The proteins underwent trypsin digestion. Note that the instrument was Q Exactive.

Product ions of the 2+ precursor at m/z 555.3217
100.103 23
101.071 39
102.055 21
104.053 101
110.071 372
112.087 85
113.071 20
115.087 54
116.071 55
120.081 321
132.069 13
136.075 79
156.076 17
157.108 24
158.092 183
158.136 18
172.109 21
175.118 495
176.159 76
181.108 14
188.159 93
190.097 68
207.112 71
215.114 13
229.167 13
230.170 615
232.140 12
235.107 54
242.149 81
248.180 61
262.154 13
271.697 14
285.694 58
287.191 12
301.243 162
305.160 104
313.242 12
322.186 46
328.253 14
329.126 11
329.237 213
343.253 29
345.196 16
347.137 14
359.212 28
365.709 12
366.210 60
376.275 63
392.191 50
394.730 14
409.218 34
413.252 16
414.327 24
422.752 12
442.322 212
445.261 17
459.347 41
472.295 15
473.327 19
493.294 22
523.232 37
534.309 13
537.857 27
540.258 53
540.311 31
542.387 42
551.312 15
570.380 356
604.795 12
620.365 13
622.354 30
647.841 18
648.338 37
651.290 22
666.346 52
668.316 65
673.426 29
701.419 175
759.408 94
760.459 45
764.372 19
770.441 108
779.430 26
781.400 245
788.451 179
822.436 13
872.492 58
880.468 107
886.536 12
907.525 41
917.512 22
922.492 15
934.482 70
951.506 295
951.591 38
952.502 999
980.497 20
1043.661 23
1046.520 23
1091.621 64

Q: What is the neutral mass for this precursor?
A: The neutral mass is 1108.629 Da, from (m/z − 1.00728) × 2.

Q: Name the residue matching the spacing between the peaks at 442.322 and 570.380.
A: The step is 128.058; glutamine (Q) has residue mass 128.059 and matches it.

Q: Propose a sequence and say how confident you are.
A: [TMT6plex]-VLQMSFR (0.99)

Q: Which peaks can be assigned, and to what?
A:
y1 175.118
y2 322.186
y3 409.218
y4 540.258
y5 668.316
y6 781.400
b1 329.237
b2 442.322
b3 570.380
b4 701.419
b5 788.451
y1-H2O 157.108
y1-NH3 158.092
y2-NH3 305.160
y3-NH3 392.191
y4-NH3 523.232
y5-NH3 651.290
y6-NH3 764.372
b5-H2O 770.441
b6-H2O 917.512
a1 301.243
a2 414.327
a3 542.387
a4 673.426
a5 760.459
SF-CO internal 207.112
SF internal 235.107
LQ internal 242.149
QMS-H2O internal 329.126
QMS internal 347.137
Imm-Q 101.071
Imm-M 104.053
Imm-R-NH3 112.087
Imm-F 120.081
tag ion 230.170

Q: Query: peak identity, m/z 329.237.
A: The ion at m/z 329.237 is b1, corresponding to the first residue (V), charge 1+.

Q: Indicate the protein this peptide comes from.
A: Bifunctional purine biosynthesis protein ATIC (NEMVEDRAFT_v1g170139, A7SFU6), residues 476 to 482.

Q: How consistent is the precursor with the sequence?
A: Calculation gives m/z 555.3206, hence an error of +2.0 ppm.

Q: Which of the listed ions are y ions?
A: y1, y2, y3, y4, y5 and y6.